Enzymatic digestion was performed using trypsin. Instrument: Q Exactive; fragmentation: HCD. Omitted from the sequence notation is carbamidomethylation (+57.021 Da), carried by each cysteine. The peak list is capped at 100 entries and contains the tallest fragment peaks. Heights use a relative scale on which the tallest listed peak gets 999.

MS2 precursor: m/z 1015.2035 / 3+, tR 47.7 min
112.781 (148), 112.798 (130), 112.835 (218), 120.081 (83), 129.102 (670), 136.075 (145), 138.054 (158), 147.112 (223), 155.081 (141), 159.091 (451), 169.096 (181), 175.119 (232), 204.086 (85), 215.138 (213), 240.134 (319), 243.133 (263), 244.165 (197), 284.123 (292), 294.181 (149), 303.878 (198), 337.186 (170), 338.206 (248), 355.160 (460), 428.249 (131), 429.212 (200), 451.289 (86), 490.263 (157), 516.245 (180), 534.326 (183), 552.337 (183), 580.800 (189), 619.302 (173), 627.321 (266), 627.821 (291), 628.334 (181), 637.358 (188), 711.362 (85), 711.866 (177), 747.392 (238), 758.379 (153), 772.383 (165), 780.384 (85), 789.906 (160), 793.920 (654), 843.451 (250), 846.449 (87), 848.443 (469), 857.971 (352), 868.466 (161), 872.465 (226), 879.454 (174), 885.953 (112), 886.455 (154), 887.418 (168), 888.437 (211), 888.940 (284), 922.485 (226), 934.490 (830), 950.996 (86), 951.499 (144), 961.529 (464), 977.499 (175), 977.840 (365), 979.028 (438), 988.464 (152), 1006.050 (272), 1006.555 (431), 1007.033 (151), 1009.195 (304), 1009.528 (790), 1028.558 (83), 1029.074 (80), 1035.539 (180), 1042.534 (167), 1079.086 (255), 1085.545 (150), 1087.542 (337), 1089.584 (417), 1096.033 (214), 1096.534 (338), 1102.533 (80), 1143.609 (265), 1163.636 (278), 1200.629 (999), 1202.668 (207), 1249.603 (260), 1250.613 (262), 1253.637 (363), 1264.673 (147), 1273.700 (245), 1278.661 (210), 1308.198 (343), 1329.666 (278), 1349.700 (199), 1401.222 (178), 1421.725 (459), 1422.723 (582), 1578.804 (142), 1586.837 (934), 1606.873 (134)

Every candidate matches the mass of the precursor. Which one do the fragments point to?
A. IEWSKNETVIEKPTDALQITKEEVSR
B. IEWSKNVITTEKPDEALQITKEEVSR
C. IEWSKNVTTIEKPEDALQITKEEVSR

Candidate A.

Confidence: 99%
Assignments:
- Imm-W, 159.091
- y1, 175.119
- a2, 215.138
- b2, 243.133
- b3, 429.212
- y4, 490.263
- b4, 516.245
- y5, 619.302
- b5-NH3, 627.321
- y11++, 637.358
- y6, 747.392
- b6, 758.379
- y14++, 793.920
- y7, 848.443
- y15++, 857.971
- y23+++, 872.465
- b15++, 885.953
- b15++ isotope, 886.455
- b7, 887.418
- y16++, 922.485
- y24+++, 934.490
- y8, 961.529
- y25+++, 977.499
- y25+++ isotope, 977.840
- y17++, 979.028
- b8, 988.464
- parent-H2O+++, 1009.195
- parent-NH3+++, 1009.528
- y18++, 1028.558
- y19++, 1079.086
- b9, 1087.542
- y9, 1089.584
- y20++, 1143.609
- b10, 1200.629
- y10, 1202.668
- y22++, 1264.673
- y11, 1273.700
- y23++, 1308.198
- b11, 1329.666
- y24++, 1401.222
- y14, 1586.837